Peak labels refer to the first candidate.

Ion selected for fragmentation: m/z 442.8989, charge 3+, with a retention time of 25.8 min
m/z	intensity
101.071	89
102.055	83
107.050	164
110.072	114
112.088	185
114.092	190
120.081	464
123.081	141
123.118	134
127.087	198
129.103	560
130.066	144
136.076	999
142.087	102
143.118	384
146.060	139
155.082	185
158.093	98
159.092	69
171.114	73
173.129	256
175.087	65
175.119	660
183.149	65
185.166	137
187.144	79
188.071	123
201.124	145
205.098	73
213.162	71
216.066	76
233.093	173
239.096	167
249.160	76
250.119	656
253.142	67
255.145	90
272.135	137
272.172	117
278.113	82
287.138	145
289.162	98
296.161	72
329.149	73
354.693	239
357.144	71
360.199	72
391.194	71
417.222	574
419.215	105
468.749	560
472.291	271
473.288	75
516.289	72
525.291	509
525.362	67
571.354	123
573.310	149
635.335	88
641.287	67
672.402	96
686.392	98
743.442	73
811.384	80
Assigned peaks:
175.119,y1 +R
289.162,y2 +N
360.199,y3 +A
417.222,y4 +G
516.289,y5 +V
573.310,y6 +G
686.392,y7 +L
419.215,y8^2 +E(+21.98)
468.749,y9^2 +V
525.291,y10^2 +L
278.113,b2 +NY
391.194,b3 +L
641.287,b5 +VE(+21.98)
811.384,b7 +LG
158.093,y1-NH3
272.135,y2-NH3
250.119,a2
143.118,int LG-CO
171.114,int LG
185.166,int LV-CO
213.162,int LV
112.088,immonium R-NH3
136.076,immonium Y
Best candidate: NYLVELGVGANR + a sodium ion in place of a proton (+21.982 Da) (site open)
Probability: 90%
Source protein: Peptidoglycan-associated protein (pal, A0A0K2GHI3); Protein positions: 200-211; Taxon: Nitrospira moscoviensis; Neutral mass: 1325.675 Da

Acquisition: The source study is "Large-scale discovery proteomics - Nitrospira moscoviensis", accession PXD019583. The sample under study is from Nitrospira moscoviensis. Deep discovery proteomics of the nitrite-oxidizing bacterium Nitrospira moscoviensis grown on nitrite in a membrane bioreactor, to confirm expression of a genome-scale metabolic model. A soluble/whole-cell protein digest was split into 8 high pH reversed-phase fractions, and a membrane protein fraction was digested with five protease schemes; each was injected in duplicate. Recorded for this sample: strain: M-1; genome: NZ_CP011801.1; material: cells; medium: NOB mineral salts medium with nitrite; setting: membrane bioreactor, steady state; extract: membrane protein fraction (DDM solubilised). The sample was digested using trypsin. Analysis was carried out on Q Exactive.